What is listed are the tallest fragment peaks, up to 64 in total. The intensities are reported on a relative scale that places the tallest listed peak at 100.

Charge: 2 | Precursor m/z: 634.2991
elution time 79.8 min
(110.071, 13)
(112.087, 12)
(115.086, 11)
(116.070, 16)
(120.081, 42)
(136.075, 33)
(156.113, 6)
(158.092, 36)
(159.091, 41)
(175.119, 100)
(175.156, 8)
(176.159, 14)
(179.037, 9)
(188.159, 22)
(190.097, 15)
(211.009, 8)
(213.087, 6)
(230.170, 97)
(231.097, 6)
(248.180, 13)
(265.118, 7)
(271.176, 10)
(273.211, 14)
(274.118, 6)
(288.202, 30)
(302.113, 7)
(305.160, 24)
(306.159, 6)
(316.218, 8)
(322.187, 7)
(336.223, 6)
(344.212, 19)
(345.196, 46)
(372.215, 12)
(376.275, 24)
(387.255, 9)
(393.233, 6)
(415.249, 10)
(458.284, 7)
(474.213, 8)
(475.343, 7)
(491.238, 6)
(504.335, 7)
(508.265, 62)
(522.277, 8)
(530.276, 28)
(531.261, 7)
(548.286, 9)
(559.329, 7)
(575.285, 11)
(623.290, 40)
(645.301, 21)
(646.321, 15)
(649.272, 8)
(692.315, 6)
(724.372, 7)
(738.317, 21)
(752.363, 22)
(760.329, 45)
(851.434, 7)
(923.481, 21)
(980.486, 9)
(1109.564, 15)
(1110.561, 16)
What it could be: {"[TMT6plex]-NADN[Deamidated]DWFR": 0.99}
Mods: a TMT 6/10/11-plex tag on the N-terminus and deamidation on N4; Theoretical neutral mass: 1266.5832 Da; Matched intensity: 54%; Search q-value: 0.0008; Protein match: Ubiquitin-fold modifier-conjugating enzyme 1 (UFC1, Q9Y3C8); Protein positions: 48-55; Neutral mass: 1266.584 Da; Residues whose order the peaks leave open: none
Marked peaks:
y1 175.119
y2 322.187
y3 508.265
y4 623.290
y5 738.317
b1 344.212
b2 415.249
b3 530.276
b4 645.301
b5 760.329
y1-NH3 158.092
y2-NH3 305.160
y3-NH3 491.238
a1 316.218
a2 387.255
int. DW-CO 274.118
int. DW 302.113
immonium R-NH3 112.087
immonium F 120.081
immonium W 159.091
intact tag 230.170

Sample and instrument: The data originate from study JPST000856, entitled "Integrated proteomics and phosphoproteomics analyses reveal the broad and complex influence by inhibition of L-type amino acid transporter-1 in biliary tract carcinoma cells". Taxonomy: Homo sapiens. Sample conditions: strain: KKU-213; material: biliary tract cancer cells; extract: whole proteome. Digestion protease: trypsin. These spectra were measured on Q Exactive.